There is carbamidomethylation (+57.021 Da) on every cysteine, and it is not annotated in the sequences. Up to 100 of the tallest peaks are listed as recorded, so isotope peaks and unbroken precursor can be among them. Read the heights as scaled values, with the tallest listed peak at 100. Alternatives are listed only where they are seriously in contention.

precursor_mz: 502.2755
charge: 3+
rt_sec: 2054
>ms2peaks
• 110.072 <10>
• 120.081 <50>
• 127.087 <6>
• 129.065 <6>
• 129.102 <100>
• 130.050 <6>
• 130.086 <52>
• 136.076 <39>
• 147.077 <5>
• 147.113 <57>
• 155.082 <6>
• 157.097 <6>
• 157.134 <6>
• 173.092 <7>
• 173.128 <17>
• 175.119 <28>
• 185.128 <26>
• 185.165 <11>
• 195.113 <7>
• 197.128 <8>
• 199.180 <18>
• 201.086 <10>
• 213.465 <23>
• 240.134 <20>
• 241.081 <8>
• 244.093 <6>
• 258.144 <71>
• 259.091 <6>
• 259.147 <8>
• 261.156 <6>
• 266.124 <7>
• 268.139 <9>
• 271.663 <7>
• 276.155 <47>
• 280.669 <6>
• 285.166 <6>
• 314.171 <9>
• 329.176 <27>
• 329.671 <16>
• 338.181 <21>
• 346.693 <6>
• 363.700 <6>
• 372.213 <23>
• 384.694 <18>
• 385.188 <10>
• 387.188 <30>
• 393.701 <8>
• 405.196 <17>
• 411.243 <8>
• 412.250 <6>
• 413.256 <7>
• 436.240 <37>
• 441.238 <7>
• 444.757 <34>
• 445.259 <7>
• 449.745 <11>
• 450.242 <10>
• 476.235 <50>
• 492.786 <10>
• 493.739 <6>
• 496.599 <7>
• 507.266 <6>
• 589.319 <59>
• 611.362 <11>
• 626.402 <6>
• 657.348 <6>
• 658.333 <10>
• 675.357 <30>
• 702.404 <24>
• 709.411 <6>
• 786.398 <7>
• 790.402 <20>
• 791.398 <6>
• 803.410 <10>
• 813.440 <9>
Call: QRKFDQLLAEEK
Est. probability: 99%
Other candidates: -
Modifications: none
Molecular formula: C66H109N19O21
Monoisotopic mass: 1503.8045 Da
Precursor mass error: +0.1 ppm
Bond coverage: 10 of 11
From protein: Myosin motor domain-containing protein (DPMN_026642, A0A9D4RDQ0)
Position in protein: 1343-1354
Neutral mass: 1503.805 Da
Residues whose order the peaks leave open: Q1-R2
Fragment ions: 129.10 (y1-18), 258.14 (y2-18), 589.32 (y5), 147.11 (y1), 130.09 (y1-17), 120.08 (imm(F)), 476.24 (y4), 276.16 (y2), 675.36 (b5), 387.19 (y3-18), 329.18 (b5-18^2), 185.13 (int LA), 702.40 (y6), 338.18 (b5^2), 405.20 (y3), 329.67 (b5-17^2), 449.75 (b7-18^2), 803.41 (b6), 201.09 (int AE), 658.33 (b5-17), 450.24 (b7-17^2), 268.14 (b2-17), 813.44 (y7-17), 314.17 (int LAE), 241.08 (int EE-18), 393.70 (b6-17^2), 259.15 (y2-18 13C), 271.66 (b4-18^2), 413.26 (b3), 496.60 (precursor-17^3), 786.40 (b6-17), 173.09 (int AE-28), 157.13 (int LA-28), 259.09 (int EE), 657.35 (b5-18), 280.67 (b4^2), 285.17 (b2), 244.09 (int DQ)

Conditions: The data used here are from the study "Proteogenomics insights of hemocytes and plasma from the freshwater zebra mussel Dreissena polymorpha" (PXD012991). Derived from Dreissena polymorpha. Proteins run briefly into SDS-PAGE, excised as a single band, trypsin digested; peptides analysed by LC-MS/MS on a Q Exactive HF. The digesting enzyme was trypsin.